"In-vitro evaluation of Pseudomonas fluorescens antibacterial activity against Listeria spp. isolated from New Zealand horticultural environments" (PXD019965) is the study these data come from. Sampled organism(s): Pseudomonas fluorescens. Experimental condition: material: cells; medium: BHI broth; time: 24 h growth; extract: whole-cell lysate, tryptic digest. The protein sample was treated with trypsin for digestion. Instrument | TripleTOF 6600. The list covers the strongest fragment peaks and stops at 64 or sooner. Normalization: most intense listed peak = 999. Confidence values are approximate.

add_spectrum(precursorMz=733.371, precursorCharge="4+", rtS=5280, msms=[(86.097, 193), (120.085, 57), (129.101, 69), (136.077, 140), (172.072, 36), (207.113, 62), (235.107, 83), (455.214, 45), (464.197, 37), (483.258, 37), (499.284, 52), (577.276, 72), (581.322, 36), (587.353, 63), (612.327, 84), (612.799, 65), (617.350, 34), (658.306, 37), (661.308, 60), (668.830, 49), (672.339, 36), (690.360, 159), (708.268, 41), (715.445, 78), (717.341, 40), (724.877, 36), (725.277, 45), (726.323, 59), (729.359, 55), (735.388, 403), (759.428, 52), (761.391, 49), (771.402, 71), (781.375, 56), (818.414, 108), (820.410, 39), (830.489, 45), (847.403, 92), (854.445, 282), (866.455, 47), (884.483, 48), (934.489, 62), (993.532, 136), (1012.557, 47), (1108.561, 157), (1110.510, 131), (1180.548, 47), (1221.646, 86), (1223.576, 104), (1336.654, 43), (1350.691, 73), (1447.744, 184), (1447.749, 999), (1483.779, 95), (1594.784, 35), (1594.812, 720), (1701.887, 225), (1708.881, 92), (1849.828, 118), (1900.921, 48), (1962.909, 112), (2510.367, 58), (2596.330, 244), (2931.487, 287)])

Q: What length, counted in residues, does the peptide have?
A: The peptide has 25 residues.

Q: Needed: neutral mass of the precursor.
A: 2929.455 Da, found by subtracting 1.00728 from the m/z and multiplying the difference by 4.

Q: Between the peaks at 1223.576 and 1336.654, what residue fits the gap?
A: The match is leucine or isoleucine (L/I): gap 113.078, residue mass 113.084.

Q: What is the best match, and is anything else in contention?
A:
- GNYSM[Oxidation]GVKEQIIFPEIDYDKIDALR | 0.99

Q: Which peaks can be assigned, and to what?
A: 587.353 = y5; 715.445 = y6; 993.532 = y8; 1108.561 = y9; 1221.646 = y10; 1350.691 = y11; 1447.744 = y12; 483.258 = y12+++; 1594.812 = y13; 854.445 = y14++; 2596.330 = y22; 172.072 = b2; 1223.576 = b11; 1336.654 = b12; 668.830 = b12++; 708.268 = b7-NH3; 455.214 = internal PEID; 499.284 = internal KEQI; 86.097 = immonium L/I; 136.077 = immonium Y

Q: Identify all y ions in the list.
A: y5, y6, y8, y9, y10, y11, y12, y13, y14 and y22.

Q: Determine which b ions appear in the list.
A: b2, b11 and b12.

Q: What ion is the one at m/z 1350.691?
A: That's y11 at m/z 1350.691, in other words the last 11 residues (EIDYDKIDALR), charge 1+.